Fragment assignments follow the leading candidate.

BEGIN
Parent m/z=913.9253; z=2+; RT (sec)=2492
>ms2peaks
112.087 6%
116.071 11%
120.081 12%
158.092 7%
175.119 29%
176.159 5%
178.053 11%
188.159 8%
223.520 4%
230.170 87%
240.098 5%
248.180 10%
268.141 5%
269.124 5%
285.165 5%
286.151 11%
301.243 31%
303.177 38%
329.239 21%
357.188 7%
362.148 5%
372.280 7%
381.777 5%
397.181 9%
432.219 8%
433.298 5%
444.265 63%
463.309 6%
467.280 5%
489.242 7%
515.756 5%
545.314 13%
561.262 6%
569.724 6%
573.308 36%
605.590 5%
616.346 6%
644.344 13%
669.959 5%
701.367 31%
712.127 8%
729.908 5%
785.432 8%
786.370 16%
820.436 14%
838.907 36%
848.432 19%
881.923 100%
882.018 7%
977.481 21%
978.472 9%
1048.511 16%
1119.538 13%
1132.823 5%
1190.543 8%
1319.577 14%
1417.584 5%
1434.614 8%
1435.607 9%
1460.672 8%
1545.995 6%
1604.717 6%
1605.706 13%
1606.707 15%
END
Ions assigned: y1 175.119, y2 303.177, y3 432.219, y4 561.262, b1 329.239, b2 444.265, b3 573.308, b4 644.344, b5 701.367, b6 848.432, b7 977.481, b8 1048.511, y1-NH3 158.092, y2-H2O 285.165, y2-NH3 286.151, y7-CH4SO 786.370, y11-CH4SO 1190.543, y12-CH4SO 1319.577, y13-CH4SO 1434.614, b12-CH4SO 1460.672, a1 301.243, a3 545.314, a4 616.346, a6 820.436, parent-CH4SO²⁺ 881.923, imm(R-NH3) 112.087, imm(F) 120.081, cleaved tag 230.170, y13-CH4SO isotope 1435.607
Peptide matches:
1) [TMT6plex]-VDEAGFEAAM[Oxidation]EEQR (99%)
Formula: C73[13C]4H120N19[15N]O29S
Calculated mass: 1825.8355 Da
Precursor mass error: +0.3 ppm
Share of listed intensity explained: 70%
Bond coverage: 12 of 13
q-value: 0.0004
Neutral mass: 1825.836 Da
Residues the ladder does not order: A9-M10

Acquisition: enzyme=trypsin.